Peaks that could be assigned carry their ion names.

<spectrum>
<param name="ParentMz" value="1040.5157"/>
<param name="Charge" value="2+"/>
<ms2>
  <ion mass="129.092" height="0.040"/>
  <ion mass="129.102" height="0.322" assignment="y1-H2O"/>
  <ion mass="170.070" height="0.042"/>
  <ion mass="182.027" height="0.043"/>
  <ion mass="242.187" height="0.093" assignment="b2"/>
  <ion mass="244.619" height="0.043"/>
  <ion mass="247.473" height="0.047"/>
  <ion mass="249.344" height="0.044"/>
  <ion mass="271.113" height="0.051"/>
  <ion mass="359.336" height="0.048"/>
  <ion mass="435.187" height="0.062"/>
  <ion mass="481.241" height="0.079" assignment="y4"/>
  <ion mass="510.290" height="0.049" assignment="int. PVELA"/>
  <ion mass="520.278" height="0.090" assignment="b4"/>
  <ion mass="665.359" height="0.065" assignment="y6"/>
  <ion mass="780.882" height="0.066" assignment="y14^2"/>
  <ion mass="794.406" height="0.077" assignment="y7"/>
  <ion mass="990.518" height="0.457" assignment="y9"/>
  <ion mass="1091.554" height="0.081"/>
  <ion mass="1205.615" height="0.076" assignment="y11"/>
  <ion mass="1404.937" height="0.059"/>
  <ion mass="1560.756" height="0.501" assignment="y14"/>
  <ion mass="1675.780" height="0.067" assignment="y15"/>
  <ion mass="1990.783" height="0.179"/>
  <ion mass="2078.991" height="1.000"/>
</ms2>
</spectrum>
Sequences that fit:
1) LKYDPEENTPVELAGNYK - 99%
Modifications: none | Elemental formula: C93H142N22O32 | Mass error: +0.4 ppm | Matched intensity: 53% | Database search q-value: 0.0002 | Residues the ladder does not order: L1-K2, P5-E7, N8-T9, P10-V11, L13-A14, G15-K18

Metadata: Species listed for the study: Spodoptera frugiperda and Trichoplusia ni. Conditions of this sample: strain: High Five; material: cells; extract: tryptic peptides, high pH reversed-phase prefractionated; method: MaxQuant Andromeda peak list, HCD FTMS. enzyme=trypsin. The software merged each recognised isotope cluster into one peak at charge 1.